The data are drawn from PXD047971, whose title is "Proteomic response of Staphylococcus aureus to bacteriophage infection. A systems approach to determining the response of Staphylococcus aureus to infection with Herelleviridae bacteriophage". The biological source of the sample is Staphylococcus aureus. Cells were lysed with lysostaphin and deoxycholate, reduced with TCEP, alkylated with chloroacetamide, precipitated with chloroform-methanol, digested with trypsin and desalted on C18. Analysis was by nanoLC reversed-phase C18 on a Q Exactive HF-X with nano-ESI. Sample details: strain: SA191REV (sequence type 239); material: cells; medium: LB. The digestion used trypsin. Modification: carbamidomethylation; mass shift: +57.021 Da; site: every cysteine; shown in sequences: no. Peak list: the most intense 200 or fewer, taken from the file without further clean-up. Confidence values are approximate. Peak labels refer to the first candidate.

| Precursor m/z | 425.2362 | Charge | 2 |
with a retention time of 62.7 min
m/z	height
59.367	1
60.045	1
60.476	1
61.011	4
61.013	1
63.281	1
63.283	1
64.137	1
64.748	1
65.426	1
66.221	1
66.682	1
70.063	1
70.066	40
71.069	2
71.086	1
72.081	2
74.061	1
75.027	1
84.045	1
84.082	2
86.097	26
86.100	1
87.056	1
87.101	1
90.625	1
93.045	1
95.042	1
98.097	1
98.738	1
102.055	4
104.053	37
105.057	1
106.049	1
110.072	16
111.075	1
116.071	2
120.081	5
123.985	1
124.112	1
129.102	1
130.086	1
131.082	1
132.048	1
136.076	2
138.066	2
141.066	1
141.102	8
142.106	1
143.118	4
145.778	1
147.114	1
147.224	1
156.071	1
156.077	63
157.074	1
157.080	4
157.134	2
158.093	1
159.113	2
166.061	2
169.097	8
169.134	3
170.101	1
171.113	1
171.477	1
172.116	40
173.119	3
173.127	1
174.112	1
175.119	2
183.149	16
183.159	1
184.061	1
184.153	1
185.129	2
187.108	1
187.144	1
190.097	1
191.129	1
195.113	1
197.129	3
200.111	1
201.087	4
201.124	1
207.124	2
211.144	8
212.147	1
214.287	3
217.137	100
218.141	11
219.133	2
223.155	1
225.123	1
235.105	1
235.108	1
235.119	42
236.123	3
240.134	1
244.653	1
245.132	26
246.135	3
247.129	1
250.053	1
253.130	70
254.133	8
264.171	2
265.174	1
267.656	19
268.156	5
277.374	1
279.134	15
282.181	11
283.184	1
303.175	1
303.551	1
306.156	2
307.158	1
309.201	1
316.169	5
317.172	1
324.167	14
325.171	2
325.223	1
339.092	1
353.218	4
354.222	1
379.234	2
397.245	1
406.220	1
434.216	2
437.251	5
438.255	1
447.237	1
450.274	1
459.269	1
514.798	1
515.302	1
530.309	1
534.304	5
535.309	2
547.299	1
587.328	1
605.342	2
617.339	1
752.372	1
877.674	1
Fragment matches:
y1 +H	156.08
y2 +P	253.13
y3 +A	324.17
y4 +I	437.25
y5 +P	534.30
y5^2	267.66
y6 +A	605.34
y6^2	303.18
b2 +ML	245.13
b3 +A	316.17
y1-H2O	138.07
y2-H2O	235.12
y3-H2O	306.16
a2	217.14
internal-AP-CO	141.10
internal-LA-CO	157.13
internal-AP	169.10
internal-PI-CO	183.15
internal-LA	185.13
internal-PI	211.14
internal-LAP	282.18
internal-APIA	353.22
internal-PIAP	379.23
imm. P	70.07
imm. L/I	86.10
imm. M	104.05
imm. H	110.07
imm. P+i	71.07
imm. L/I+i	87.10
imm. M+i	105.06
imm. H+i	111.08
internal-AP-CO+i	142.11
y1+i	157.08
internal-AP+i	170.10
internal-PI-CO+i	184.15
internal-PI+i	212.15
a2+i	218.14
y2-H2O+i	236.12
b2+i	246.14
y2+i	254.13
y5^2+i	268.16
internal-LAP+i	283.18
y3-H2O+i	307.16
b3+i	317.17
y3+i	325.17
internal-APIA+i	354.22
y4+i	438.26
y5+i	535.31
Interpretation: MLAPIAPH
Probability correct: 99%
Runners-up: none
Modified residues: none; Molecular formula: C39H64N10O9S; Precursor mass error: +0.0 ppm; Intensity explained: 78%; Backbone bonds with an ion: 6 of 7; Protein match: Leucine--tRNA ligase (leuS, P67512); Protein positions: 704-711; Organism: Staphylococcus aureus; Termini: one end was not made by the enzyme